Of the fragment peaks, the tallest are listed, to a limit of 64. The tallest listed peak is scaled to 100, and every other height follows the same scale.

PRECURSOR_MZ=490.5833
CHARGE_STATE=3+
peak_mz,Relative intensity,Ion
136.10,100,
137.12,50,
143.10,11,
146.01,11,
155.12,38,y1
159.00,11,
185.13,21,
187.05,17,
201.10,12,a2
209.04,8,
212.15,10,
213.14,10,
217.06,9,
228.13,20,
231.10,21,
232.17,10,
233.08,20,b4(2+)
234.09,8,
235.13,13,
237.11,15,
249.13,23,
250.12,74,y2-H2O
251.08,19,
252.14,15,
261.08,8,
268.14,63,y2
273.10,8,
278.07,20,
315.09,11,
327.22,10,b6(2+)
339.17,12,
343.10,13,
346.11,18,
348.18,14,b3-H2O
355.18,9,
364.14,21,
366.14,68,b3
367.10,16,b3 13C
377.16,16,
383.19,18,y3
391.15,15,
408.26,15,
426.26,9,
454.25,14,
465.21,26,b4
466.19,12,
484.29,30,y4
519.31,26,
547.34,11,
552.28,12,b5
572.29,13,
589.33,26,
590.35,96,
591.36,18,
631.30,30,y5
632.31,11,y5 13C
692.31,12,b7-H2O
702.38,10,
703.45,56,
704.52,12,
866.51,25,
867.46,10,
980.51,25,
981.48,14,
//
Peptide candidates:
1) DLHVSTGEFTDLK[+8.0142] (prob. 0.99)
Molecular formula: C58[13C]6H100N14[15N]2O23 | Theoretical neutral mass: 1468.7289 Da | Explained intensity: 32% | From protein: Centromere/kinetochore protein zw10 homolog (ZW10, O43264) | Protein's organism: Homo sapiens | Precursor neutral mass: 1468.728 Da

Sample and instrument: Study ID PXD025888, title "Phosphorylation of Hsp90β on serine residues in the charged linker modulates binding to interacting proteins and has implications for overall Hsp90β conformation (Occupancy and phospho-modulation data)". The sample was taken from Homo sapiens. Note that the instrument was Orbitrap Fusion. Fragment tolerance: 0.5 m/z.